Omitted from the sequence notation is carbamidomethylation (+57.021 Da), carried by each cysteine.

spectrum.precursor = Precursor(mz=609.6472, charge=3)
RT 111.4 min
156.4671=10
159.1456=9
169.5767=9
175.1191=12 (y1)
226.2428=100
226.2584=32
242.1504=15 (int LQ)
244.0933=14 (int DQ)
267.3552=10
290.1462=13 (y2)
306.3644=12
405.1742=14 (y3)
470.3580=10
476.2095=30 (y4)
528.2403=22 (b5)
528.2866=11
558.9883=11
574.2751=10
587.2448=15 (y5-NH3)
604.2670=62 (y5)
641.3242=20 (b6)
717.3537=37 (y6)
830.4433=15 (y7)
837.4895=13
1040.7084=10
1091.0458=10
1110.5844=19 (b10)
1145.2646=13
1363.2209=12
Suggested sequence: DGNLQIIDQLIQADDR
Conf.: confident, 99%
Molecular formula: C76H127N23O29
Monoisotopic mass: 1825.9170 Da
Explained intensity: 51%
Bond coverage: 9 of 15

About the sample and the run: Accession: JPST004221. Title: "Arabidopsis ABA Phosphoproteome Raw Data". The sample is from Arabidopsis thaliana. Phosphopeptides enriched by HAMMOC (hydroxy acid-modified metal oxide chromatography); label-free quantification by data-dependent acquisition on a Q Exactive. Recorded for this sample: strain: Col-0; genotype: wild type; material: root; treatment: abscisic acid (ABA); dose: 50 µM; time: 0 min; extract: phosphopeptide enrichment (HAMMOC). enzyme=trypsin. Instrument = Q Exactive; fragmentation = HCD.